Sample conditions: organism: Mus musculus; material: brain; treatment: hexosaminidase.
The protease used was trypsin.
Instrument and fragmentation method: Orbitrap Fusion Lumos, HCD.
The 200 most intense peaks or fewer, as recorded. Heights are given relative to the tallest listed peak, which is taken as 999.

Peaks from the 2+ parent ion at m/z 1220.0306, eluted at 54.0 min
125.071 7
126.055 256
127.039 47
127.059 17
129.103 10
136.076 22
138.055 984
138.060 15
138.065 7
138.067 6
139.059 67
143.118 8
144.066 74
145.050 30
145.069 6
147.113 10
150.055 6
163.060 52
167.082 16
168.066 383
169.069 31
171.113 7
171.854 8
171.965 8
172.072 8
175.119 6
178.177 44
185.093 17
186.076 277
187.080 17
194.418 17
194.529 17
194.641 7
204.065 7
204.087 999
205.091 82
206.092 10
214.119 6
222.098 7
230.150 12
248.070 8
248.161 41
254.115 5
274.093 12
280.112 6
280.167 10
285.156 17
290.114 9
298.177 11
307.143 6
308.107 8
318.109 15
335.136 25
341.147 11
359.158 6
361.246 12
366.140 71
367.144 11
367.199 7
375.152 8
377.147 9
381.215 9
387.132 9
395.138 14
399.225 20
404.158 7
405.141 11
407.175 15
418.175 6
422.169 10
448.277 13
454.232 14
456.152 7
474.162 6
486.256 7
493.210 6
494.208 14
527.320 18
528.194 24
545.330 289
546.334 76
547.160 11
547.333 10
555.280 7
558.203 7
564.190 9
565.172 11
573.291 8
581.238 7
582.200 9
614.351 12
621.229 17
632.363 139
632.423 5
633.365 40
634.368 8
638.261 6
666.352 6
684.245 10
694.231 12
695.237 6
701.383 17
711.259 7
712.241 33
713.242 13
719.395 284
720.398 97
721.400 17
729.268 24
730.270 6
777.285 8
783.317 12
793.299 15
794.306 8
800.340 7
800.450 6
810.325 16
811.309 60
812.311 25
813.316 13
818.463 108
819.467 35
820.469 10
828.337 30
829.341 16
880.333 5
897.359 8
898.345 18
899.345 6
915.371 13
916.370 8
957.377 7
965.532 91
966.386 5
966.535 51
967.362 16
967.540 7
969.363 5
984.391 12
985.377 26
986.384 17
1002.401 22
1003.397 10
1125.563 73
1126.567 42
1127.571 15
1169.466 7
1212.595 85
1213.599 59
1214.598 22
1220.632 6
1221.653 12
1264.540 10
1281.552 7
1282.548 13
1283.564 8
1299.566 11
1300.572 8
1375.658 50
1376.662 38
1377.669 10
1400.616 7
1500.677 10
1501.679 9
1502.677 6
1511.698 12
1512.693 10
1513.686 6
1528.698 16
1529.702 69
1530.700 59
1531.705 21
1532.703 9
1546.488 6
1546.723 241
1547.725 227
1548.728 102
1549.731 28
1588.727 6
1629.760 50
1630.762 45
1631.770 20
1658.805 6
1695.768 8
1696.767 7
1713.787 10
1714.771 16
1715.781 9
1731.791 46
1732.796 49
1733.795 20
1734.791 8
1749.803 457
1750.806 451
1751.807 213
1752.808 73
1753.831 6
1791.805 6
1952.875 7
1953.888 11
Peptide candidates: {"GN[Glycan:HexNAc2Hex3]YSC[Carbamidomethyl]FVSSPSITK": "highly likely, 90%"}
Modified residues: an N-glycan of composition HexNAc2Hex3 on N2 and carbamidomethylation on C5; Monoisotopic mass: 2438.0306 Da; Precursor mass error: +6.6 ppm; Residues the ladder does not order: G1-N2, T13-K14
Peak assignments: 204.09 = oxonium HexNAc, 138.06 = oxonium HexNAc fragment, 1749.80 = Y1+, 1750.81 = Y1+ 13C, 168.07 = oxonium HexNAc-2H2O, 545.33 = y5+, 719.40 = y7+, 186.08 = oxonium HexNAc-H2O, 1546.72 = Y0+, 1547.73 = Y0+ 13C, 1751.81 = Y1+ 13C2, 632.36 = y6+, 818.46 = y8+, 1548.73 = Y0+ 13C2, 720.40 = y7+ 13C, 965.53 = y9+, 1212.60 = y11+, 205.09 = oxonium HexNAc 13C, 546.33 = y5+ 13C, 144.07 = oxonium HexNAc fragment, 1125.56 = y10+, 1752.81 = Y1+ 13C3, 366.14 = oxonium HexHexNAc, 811.31 = b7-NH3+, 1213.60 = y11+ 13C, 966.54 = y9+ 13C, 1375.66 = y12+, 1126.57 = y10+ 13C, 248.16 = y2+, 633.37 = y6+ 13C, 1376.66 = y12+ 13C, 819.47 = y8+ 13C, 712.24 = b6-NH3+, 169.07 = oxonium HexNAc-2H2O 13C, 828.34 = b7+, 1549.73 = Y0+ 13C3, 985.38 = b9-NH3+, 812.31 = b7-NH3+ 13C, 335.14 = b3+, 729.27 = b6+, 528.19 = oxonium Hex2HexNAc, 136.08 = Imm-Y, 1002.40 = b9+, 1214.60 = y11+ 13C2, 399.23 = PSIT internal, 898.35 = b8-NH3+, 527.32 = y5-H2O+, 701.38 = y7-H2O+, 185.09 = SP internal, 986.38 = b9-NH3+ 13C, 721.40 = y7+ 13C2, 187.08 = oxonium HexNAc-H2O 13C, 167.08 = SP-H2O internal, 829.34 = b7+ 13C, 810.33 = b7-H2O+, 318.11 = b3-NH3+, 407.18 = C[Carbamidomethyl]FV internal, 1127.57 = y10+ 13C2, 494.21 = SC[Carbamidomethyl]FV internal, 395.14 = SC[Carbamidomethyl]F internal, 713.24 = b6-NH3+ 13C, 1282.55 = b12-NH3+, 813.32 = b7-NH3+ 13C2, 915.37 = b8+, 448.28 = y4+, 614.35 = y6-H2O+, 361.25 = y3+, 230.15 = y2-H2O+, 984.39 = b9-H2O+, 565.17 = b5-NH3+, 405.14 = b4-NH3+, 367.14 = oxonium HexHexNAc 13C, 1299.57 = b12+, 298.18 = PSI internal, 547.33 = y5+ 13C2, 129.10 = y1-H2O+, 422.17 = b4+, 1003.40 = b9+ 13C, 1377.67 = y12+ 13C2, 820.47 = y8+ 13C2, 206.09 = oxonium HexNAc 13C2, 280.17 = PSI-H2O internal, 248.07 = SC[Carbamidomethyl] internal, 308.11 = C[Carbamidomethyl]F internal, 634.37 = y6+ 13C2, 1300.57 = b12+ 13C, 916.37 = b8+ 13C, 967.54 = y9+ 13C2, 800.34 = a7+, 558.20 = YSC[Carbamidomethyl]F internal, 899.35 = b8-NH3+ 13C, 730.27 = b6+ 13C, 280.11 = C[Carbamidomethyl]F-CO internal, 359.16 = SSPS internal, 145.07 = oxonium HexNAc fragment 13C